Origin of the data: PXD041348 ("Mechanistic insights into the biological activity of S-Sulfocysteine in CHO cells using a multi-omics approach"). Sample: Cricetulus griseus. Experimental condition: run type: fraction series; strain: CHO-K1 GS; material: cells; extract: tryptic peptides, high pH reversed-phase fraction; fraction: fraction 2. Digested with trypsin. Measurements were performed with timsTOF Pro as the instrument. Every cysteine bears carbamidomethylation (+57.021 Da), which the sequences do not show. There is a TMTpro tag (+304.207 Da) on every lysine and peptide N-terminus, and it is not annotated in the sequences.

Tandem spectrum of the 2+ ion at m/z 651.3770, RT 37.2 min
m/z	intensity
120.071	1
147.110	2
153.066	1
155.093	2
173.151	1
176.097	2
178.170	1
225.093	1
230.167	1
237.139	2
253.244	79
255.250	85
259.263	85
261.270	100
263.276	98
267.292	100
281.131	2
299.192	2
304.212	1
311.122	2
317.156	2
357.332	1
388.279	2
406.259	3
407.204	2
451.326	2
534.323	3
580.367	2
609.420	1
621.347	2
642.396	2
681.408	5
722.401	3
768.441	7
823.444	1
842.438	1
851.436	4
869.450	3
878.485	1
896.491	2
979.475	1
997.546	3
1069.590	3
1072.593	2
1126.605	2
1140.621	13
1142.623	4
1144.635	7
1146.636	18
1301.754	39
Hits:
1) AASSTEK (90%)
PTMs: only the fixed ones; Molecular formula: C43[13C]14H98N10[15N]4O19; Calculated mass: 1300.7484 Da; Explained intensity: 10%; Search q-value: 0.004; Source protein: Beta-secretase 1 (Bace1, G3IAK4); Protein positions: 311-317; Taxon: Cricetulus griseus; Residues the ladder does not order: A1-S3
Peak assignments: 451.326 y1 | 580.367 y2 | 681.408 y3 | 768.441 y4 | 534.323 b3 | 621.347 b4 | 722.401 b5 | 851.436 b6 | 823.444 a6 | 1301.754 parent